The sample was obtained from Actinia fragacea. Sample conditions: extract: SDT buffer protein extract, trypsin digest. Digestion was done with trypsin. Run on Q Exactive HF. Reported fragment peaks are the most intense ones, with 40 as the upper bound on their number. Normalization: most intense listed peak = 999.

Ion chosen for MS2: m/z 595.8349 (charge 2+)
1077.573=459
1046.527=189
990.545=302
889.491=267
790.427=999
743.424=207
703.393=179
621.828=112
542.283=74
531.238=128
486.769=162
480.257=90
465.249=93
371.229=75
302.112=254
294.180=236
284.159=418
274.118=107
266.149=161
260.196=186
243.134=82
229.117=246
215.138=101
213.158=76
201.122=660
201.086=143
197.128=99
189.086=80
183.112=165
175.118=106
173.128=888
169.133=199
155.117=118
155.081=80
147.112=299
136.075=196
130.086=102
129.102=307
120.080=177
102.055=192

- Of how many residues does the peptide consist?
  Number of residues: 11.

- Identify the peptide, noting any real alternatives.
  1. ISTVSSNLELK: 99%

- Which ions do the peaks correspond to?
  790.427 y7
173.128 a2
201.122 b2
1077.573 y10
284.159 b3-H2O
129.102 y1-H2O
990.545 y9
147.112 y1
889.491 y8
102.055 immonium E
260.196 y2
703.393 y6
183.112 b2-H2O
486.769 y9-H2O 2+
130.086 y1-NH3
215.138 internal LE-CO
243.134 internal LE
189.086 internal ST
371.229 y3-H2O